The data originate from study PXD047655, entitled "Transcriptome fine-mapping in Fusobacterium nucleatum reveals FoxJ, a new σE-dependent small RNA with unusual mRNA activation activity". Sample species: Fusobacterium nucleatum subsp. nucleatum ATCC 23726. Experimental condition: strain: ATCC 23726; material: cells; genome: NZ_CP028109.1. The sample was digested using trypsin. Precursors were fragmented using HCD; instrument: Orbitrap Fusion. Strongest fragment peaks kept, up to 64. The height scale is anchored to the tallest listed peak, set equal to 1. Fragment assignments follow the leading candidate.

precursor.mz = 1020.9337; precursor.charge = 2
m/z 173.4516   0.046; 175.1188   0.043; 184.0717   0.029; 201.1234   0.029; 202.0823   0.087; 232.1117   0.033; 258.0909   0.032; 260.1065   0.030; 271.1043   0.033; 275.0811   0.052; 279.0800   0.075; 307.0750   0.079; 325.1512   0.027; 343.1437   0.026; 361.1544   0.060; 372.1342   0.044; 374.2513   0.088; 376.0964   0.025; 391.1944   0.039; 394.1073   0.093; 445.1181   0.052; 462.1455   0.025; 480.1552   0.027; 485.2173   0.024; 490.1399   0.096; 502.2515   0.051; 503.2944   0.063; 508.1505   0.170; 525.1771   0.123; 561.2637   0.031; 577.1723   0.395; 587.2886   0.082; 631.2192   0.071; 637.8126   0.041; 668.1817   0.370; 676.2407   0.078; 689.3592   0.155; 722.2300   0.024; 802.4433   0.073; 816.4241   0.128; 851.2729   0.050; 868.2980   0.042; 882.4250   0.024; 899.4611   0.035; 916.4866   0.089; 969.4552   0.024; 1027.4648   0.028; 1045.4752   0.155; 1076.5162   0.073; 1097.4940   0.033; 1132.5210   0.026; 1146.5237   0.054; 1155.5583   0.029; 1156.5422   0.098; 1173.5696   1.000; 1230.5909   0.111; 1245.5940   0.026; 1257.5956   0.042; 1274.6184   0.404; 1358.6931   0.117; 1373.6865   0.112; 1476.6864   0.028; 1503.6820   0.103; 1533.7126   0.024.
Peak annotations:
y3: 374.2513
y4: 503.2944
y6: 689.3592
y7: 802.4433
y8: 916.4866
y9: 1076.5162
y10: 1173.5696
y10^2: 587.2886
y11: 1274.6184
y11^2: 637.8126
y12: 1373.6865
y13: 1533.7126
b2: 307.0750
b3: 394.1073
b4: 508.1505
b5: 668.1817
b7: 868.2980
y8-NH3: 899.4611
y10-H2O: 1155.5583
y10-NH3: 1156.5422
y11-NH3: 1257.5956
b3-H2O: 376.0964
b4-H2O: 490.1399
b7-NH3: 851.2729
a2: 279.0800
a4: 480.1552
internal SN-H2O: 184.0717
internal VT: 201.1234
internal SN: 202.0823
internal C[Carbamidomethyl]V-CO: 232.1117
internal PC[Carbamidomethyl]: 258.0909
internal C[Carbamidomethyl]V: 260.1065
internal NC[Carbamidomethyl]: 275.0811
internal C[Carbamidomethyl]VT-H2O: 343.1437
internal C[Carbamidomethyl]VT: 361.1544
internal PC[Carbamidomethyl]N: 372.1342
internal PC[Carbamidomethyl]NL: 485.2173
internal YSNC[Carbamidomethyl]: 525.1771
Suggested sequence: C[Pyro-carbamidomethyl]YSNC[Carbamidomethyl]VTPC[Carbamidomethyl]NLGEEARK
Est. probability: 0.75
Measured neutral mass: 2039.853 Da